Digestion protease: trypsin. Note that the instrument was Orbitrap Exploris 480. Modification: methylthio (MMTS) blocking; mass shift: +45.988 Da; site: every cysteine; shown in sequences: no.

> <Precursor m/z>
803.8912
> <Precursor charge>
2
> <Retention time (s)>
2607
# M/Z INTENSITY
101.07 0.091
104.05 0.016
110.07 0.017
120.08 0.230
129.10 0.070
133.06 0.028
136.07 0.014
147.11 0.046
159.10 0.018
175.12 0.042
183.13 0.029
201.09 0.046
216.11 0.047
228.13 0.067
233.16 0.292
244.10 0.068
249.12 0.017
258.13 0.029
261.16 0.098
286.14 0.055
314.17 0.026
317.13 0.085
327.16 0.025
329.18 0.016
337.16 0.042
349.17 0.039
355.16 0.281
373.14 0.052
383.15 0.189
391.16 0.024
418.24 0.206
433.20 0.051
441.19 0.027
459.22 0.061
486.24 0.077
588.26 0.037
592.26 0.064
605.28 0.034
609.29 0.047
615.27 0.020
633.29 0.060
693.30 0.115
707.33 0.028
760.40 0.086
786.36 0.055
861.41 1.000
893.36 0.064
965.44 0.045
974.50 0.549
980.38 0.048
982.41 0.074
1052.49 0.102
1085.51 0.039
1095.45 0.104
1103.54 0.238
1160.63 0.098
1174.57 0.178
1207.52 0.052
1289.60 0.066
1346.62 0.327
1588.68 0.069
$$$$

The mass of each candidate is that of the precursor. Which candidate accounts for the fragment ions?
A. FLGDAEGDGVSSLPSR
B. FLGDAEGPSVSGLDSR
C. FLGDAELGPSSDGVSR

C, which is FLGDAELGPSSDGVSR. Matched b and y ion counts: 9 for A, 9 for B and 12 for C.

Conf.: near certain, 99%
Annotated peaks: 120.08 imm F, 175.12 y1, 201.09 internal-AE, 233.16 a2, 261.16 b2, 286.14 internal-LGD, 314.17 internal-AEL, 373.14 internal-GDAE, 418.24 y4, 433.20 b4, 486.24 b5-H2O, 615.27 b6-H2O, 633.29 b6, 707.33 y7, 861.41 y9, 974.50 y10, 1085.51 y11-H2O, 1103.54 y11, 1174.57 y12, 1289.60 y13, 1346.62 y14